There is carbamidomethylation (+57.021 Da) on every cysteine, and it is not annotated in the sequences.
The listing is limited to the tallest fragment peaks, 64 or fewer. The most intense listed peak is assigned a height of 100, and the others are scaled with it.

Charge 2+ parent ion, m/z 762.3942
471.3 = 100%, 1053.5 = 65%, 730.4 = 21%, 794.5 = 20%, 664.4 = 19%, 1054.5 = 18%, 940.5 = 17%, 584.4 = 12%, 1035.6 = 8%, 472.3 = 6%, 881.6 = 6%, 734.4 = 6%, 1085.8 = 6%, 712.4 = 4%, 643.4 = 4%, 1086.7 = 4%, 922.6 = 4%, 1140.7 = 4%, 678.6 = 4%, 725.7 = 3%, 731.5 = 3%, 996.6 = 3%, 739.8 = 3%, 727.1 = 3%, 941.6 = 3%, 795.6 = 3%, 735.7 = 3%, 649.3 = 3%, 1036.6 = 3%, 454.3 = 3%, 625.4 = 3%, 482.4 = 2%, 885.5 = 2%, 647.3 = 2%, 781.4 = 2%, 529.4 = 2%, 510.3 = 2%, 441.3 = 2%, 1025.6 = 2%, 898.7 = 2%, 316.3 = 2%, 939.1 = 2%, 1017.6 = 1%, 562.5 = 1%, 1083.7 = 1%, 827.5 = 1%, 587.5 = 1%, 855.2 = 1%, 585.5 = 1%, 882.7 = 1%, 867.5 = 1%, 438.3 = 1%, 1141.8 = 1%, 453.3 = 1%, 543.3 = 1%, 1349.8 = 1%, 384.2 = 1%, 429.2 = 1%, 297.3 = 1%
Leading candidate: (+26.02)-AASQGSDSPLLPAQR
Reliability: 0.85
Next best: -
Modifications: an acetaldehyde adduct on the N-terminus; Theoretical neutral mass: 1522.7740 Da; Intensity explained: 77%; Backbone bonds with an ion: 7 of 14; From protein: SH3 and PX domain-containing protein 2A (SH3PXD2A, Q5TCZ1); Species: Homo sapiens; Order not shown by the fragments: A1-A2, S3-Q4, G5-S6, P9-L10, P12-R15
Fragment assignments:
y4-NH3	454.3
y4	471.3
y4 isotope	472.3
y5	584.4
y5 isotope	585.5
b7-H2O	625.4
b7	643.4
y13++	678.6
b8-H2O	712.4
b8	730.4
b8 isotope	731.5
y7	794.5
y7 isotope	795.6
y8	881.6
y8 isotope	882.7
b10-H2O	922.6
b10	940.5
b10 isotope	941.6
y9	996.6
b11-H2O	1035.6
b11	1053.5
b11 isotope	1054.5
y11	1140.7
y11 isotope	1141.8

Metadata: Organism of origin: Homo sapiens. The sample: strain: MDA-MB-231; material: cells; extract: avidin pulldown of biotinylated proteins. Cleaved with trypsin. The measurements were made on LTQ Orbitrap Velos. Fragments were measured at unit resolution, so match them within 0.5 m/z.